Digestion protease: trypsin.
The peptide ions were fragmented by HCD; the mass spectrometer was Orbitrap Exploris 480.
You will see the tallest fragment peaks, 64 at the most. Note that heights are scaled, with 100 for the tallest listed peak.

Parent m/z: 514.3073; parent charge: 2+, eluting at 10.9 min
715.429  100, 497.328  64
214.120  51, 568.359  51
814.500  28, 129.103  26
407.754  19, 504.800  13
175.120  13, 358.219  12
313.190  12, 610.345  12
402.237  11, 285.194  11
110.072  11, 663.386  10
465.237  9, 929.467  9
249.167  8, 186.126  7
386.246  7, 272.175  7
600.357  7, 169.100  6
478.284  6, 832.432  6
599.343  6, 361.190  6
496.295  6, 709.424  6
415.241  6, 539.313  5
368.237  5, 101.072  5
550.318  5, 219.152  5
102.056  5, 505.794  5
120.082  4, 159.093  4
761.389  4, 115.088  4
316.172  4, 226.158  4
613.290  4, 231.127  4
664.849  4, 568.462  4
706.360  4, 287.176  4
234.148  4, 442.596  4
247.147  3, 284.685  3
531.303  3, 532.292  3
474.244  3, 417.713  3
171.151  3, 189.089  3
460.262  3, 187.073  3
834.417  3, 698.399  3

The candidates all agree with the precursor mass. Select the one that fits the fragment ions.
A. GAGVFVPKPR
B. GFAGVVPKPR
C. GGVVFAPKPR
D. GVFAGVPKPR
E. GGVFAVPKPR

Best fit: C
A count of matched b and y ions gives 4 for A, 4 for B, 13 for C, 4 for D and 8 for E.

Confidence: almost certain
Ion assignments: 175.12 -> y1 | 272.18 -> y2 | 497.33 -> y4 | 568.36 -> y5 | 284.69 -> y5++ | 715.43 -> y6 | 358.22 -> y6++ | 814.50 -> y7 | 407.75 -> y7++ | 214.12 -> b3 | 313.19 -> b4 | 460.26 -> b5 | 531.30 -> b6 | 698.40 -> y6-NH3 | 610.35 -> b7-H2O | 186.13 -> a3 | 285.19 -> a4 | 505.79 -> precursor-NH3++ | 169.10 -> int AP | 219.15 -> int VF-CO | 226.16 -> int PK | 247.15 -> int VF | 415.24 -> int VFAP | 120.08 -> immonium F